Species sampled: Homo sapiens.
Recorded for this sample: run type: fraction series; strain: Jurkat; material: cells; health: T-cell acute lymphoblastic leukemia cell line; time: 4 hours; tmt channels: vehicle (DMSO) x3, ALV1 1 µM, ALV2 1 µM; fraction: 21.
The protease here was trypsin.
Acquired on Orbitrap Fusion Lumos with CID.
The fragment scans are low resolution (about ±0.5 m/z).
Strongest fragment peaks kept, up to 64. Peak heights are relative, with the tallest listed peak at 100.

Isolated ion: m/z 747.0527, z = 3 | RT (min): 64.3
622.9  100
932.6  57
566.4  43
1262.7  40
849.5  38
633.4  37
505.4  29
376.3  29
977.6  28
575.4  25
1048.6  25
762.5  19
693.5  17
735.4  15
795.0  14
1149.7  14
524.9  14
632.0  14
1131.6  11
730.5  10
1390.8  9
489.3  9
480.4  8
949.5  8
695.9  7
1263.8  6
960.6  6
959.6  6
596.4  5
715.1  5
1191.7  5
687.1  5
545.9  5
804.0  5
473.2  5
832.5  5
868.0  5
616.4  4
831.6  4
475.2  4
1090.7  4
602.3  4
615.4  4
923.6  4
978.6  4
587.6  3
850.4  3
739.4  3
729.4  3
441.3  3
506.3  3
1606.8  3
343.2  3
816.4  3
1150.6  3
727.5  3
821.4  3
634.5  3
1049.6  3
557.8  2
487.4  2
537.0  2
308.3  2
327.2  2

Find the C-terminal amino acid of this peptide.
The residue is lysine (K).

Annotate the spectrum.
{"b9-H2O^2": 622.9, "b14^2": 932.6, "b8-H2O^2": 566.4, "b9": 1262.7, "y5": 849.5, "y3": 633.4, "y2": 505.4, "y1": 376.3, "y6": 977.6, "b8^2": 575.4, "b7": 1048.6, "y4": 762.5, "b12-H2O^2": 795.0, "b8": 1149.7, "b7^2": 524.9, "b9^2": 632.0, "b8-H2O": 1131.6, "b11-H2O^2": 730.5, "b10": 1390.8, "y6^2": 489.3, "b6": 949.5, "b10^2": 695.9, "b9 M+1": 1263.8, "y6-NH3": 960.6, "y6-H2O": 959.6, "y8^2": 596.4, "y8": 1191.7, "y7^2": 545.9, "b12^2": 804.0, "y5-NH3": 832.5, "b13^2": 868.0, "y3-NH3": 616.4, "y5-H2O": 831.6, "y7": 1090.7, "y3-H2O": 615.4, "b14-H2O^2": 923.6, "y6 M+1": 978.6, "y5 M+1": 850.4, "b11^2": 739.4, "b2": 441.3, "y2 M+1": 506.3, "b12": 1606.8, "b8 M+1": 1150.6, "b5": 821.4, "y3 M+1": 634.5, "b7 M+1": 1049.6, "y2-H2O": 487.4, "y7-H2O^2": 537.0, "b1": 327.2}

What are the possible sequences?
{"[TMT6plex]-PNYGC[Carbamidomethyl]QVTIQSEQEK[TMT6plex]": "near certain, 99%"}

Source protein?
Activating signal cointegrator 1 complex subunit 3 (ASCC3, Q8N3C0), residues 320 to 334.

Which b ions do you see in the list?
b1, b2, b5, b6, b7, b8, b9, b10, b11, b12, b13 and b14.

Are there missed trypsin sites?
None were missed.